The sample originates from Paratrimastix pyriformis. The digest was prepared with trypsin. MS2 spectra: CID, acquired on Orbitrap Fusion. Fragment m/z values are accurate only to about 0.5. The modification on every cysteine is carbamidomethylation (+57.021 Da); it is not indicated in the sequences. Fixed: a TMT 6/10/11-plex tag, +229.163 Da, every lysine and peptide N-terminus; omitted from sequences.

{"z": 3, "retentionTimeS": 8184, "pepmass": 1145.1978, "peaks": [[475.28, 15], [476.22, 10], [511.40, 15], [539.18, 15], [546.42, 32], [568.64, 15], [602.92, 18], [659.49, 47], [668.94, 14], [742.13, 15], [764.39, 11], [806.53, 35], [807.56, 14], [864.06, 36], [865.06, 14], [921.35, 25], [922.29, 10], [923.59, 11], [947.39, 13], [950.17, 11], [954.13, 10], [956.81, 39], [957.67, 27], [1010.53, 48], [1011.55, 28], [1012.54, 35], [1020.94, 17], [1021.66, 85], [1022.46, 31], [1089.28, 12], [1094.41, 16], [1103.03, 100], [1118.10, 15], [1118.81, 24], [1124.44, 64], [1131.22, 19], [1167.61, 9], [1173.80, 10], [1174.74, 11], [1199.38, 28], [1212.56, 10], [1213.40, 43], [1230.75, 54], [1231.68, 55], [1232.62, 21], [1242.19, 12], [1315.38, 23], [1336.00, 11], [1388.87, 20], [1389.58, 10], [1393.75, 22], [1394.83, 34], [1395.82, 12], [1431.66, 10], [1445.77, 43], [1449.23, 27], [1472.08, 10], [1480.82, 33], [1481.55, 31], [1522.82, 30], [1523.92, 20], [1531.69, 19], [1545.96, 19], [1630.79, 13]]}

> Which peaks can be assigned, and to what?
475.28: y4, 546.42: y5, 659.49: y6, 806.53: y7, 1010.53: y9, 1173.80: y10, 1230.75: y11, 1393.75: y12, 1522.82: y13, 1336.00: y23++, 764.39: b6, 568.64: b9++, 742.13: b12++, 864.06: b14++, 921.35: b15++, 956.81: b16++, 1020.94: b17++, 1131.22: b19++, 1212.56: b20++, 511.40: a3 or b8++, 807.56: y7 isotope, 1011.55: y9 isotope, 1523.92: y13 isotope

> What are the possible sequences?
DGHGPAWANSLFEDNAEYGYGM[+15.9949]FLATAQR (very strong, 99%)

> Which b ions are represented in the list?
b6, b9, b12, b14, b15, b16, b17, b19 and b20.

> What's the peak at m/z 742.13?
The signal at m/z 742.13 corresponds to b12++, namely the first 12 residues (DGHGPAWANSLF), charge 2+.

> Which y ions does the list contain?
y4, y5, y6, y7, y9, y10, y11, y12, y13 and y23.